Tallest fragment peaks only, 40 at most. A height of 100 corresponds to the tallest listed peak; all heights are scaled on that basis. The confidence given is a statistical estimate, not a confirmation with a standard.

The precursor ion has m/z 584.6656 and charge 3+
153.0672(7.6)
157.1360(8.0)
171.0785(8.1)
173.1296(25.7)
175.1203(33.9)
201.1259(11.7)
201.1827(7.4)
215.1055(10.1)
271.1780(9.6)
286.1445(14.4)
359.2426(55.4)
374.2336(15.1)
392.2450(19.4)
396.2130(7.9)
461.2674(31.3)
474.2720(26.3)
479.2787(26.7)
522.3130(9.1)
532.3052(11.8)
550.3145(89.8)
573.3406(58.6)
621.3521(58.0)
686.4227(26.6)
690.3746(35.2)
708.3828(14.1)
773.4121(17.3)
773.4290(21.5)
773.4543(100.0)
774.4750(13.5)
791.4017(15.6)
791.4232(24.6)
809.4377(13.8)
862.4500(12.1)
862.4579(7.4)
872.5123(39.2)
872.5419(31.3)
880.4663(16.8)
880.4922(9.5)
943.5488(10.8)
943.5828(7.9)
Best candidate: (+304.21)-SSAASTAVSIVDAIR 99%
Formula: C67[13C]7H130N21[15N]O26
Theoretical neutral mass: 1750.9732 Da
Precursor error: +1.0 ppm
Share of listed intensity explained: 80%
Backbone bonds with an ion: 13 of 14
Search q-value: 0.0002
Measured neutral mass: 1750.975 Da
Stretches of unproven order: A13-I14
Peak labels: 773.4543 [y7] | 550.3145 [b3] | 573.3406 [y5] | 621.3521 [b4] | 359.2426 [y3] | 872.5123 [y8] | 690.3746 [b5-H2O] | 175.1203 [y1] | 461.2674 [b2-H2O] | 479.2787 [b2] | 686.4227 [y6] | 474.2720 [y4] | 173.1296 [SI-CO internal] | 791.4232 [b6-H2O] | 392.2450 [b1] | 880.4663 [b7] | 708.3828 [b5] | 809.4377 [b6] | 532.3052 [b3-H2O] | 201.1259 [SI internal] | 943.5488 [y9] | 215.1055 [VD internal] | 271.1780 [y2-NH3] | 522.3130 [a3] | 862.4579 [b7-H2O]

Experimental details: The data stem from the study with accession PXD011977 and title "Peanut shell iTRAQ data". organism=Arachis hypogaea. The sample: run type: fraction series; material: shell; extract: high-pH reversed-phase peptide fraction; itraq channels: mixed treatment conditions. Enzyme used for proteolysis: trypsin. Spectrometer: TripleTOF 5600.